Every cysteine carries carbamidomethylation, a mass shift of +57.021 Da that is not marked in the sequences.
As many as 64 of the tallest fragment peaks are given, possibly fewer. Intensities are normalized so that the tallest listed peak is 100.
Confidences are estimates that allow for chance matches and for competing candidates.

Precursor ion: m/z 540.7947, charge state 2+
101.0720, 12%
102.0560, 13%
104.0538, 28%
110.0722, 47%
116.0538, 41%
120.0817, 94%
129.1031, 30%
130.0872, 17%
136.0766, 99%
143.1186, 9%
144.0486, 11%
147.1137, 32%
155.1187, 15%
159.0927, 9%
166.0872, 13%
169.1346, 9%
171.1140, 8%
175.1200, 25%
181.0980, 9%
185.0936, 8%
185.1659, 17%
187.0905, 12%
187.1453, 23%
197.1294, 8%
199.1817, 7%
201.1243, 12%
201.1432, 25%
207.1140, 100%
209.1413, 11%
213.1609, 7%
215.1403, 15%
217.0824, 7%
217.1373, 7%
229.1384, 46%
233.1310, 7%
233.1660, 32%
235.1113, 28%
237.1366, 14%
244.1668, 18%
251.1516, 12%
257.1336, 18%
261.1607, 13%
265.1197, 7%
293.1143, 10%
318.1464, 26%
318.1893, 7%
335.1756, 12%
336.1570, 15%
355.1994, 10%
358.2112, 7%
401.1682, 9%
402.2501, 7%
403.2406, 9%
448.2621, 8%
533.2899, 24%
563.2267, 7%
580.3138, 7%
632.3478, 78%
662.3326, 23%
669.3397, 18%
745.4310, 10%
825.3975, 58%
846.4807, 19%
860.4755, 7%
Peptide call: SFTIPSLGMK
Reliability: almost certain, 99%
Theoretical neutral mass: 1079.5685 Da | Matched intensity: 38% | Bond coverage: 6 of 9 | Precursor neutral mass: 1079.575 Da | Specificity: one end was not made by the enzyme
Peaks accounted for: {"Imm-M": 104.0538, "Imm-F": 120.0817, "y1-H2O": 129.1031, "y1-NH3": 130.0872, "y1": 147.1137, "a2": 207.1140, "b2": 235.1113, "b3-H2O": 318.1464, "y3": 335.1756, "b3": 336.1570, "PSLG internal": 355.1994, "y4": 448.2621, "y6": 632.3478, "y7": 745.4310, "y8": 846.4807}

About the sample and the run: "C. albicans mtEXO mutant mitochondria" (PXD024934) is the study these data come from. Organism(s): Candida albicans. The sample: material: isolated mitochondria; extract: FASP trypsin digest. Proteins were subjected to digestion with trypsin. Measured on LTQ Orbitrap Elite (HCD).